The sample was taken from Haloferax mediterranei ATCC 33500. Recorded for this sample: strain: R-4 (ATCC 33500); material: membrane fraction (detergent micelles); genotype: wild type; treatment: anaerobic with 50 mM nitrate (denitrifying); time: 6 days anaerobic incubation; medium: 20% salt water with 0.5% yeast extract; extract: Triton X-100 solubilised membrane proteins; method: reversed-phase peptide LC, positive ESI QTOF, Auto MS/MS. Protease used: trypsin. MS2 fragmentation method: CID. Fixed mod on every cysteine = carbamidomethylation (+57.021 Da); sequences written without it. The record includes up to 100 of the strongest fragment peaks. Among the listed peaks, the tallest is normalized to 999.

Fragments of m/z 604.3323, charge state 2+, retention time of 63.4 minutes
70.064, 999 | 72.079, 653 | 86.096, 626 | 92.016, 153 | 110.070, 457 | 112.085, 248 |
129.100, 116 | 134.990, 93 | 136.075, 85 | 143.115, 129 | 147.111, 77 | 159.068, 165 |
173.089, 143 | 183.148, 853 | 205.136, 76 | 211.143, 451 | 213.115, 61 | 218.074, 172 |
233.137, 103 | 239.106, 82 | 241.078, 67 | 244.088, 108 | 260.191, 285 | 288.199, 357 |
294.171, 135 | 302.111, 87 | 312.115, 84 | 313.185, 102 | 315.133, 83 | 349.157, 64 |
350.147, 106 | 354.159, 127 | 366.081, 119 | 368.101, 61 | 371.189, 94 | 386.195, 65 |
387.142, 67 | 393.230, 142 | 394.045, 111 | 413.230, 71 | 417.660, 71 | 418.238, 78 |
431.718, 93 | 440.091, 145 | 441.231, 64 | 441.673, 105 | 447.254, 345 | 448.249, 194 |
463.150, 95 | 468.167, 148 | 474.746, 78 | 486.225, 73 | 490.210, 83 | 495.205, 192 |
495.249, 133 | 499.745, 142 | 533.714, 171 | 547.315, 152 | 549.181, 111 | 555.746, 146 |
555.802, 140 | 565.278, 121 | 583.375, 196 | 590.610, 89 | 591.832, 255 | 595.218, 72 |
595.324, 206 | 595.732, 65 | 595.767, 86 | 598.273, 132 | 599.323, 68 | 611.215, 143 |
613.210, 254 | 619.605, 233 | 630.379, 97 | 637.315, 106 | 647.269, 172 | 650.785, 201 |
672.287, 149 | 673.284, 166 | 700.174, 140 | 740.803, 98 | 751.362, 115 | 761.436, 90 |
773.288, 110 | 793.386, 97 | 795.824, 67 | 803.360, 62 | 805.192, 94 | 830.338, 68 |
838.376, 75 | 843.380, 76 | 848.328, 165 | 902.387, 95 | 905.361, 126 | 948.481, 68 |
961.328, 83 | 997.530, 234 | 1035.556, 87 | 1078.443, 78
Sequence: PLTEHIQELK (long shot, 25%)
Neutral mass: 1206.650 Da
Fragment annotation: 70.064 immonium P, 86.096 immonium L/I, 110.070 immonium H, 147.111 y1, 183.148 a2, 211.143 b2, 371.189 int. IQE, 441.231 b4, 474.746 b8++, 555.802 y9++, 595.324 prec-H2O++, 630.379 y5, 948.481 b8, 997.530 y8